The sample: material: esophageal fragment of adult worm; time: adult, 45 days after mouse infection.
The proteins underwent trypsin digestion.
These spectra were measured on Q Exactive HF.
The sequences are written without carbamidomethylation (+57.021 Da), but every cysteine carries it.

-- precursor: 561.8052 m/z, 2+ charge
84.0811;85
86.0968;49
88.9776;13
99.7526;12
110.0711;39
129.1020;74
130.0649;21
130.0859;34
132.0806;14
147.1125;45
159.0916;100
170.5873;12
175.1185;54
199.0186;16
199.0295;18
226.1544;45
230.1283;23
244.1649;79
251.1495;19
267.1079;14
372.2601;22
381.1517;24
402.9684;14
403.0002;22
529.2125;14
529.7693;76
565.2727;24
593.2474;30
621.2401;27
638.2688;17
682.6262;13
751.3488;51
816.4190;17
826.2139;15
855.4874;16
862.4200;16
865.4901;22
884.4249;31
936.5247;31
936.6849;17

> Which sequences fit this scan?
WANEHLKPK (confidence 0.99)

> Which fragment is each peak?
84.08 (immonium K-NH3); 86.10 (immonium L/I); 110.07 (immonium H); 129.10 (y1-H2O); 130.09 (y1-NH3); 147.11 (y1); 159.09 (immonium W); 226.15 (y2-H2O); 230.13 (a2); 244.16 (y2); 251.15 (int. HL); 267.11 (int. EH); 372.26 (y3); 381.15 (int. NEH); 621.24 (b5-NH3); 638.27 (b5); 751.35 (b6); 862.42 (b7-NH3); 865.49 (y7); 936.52 (y8)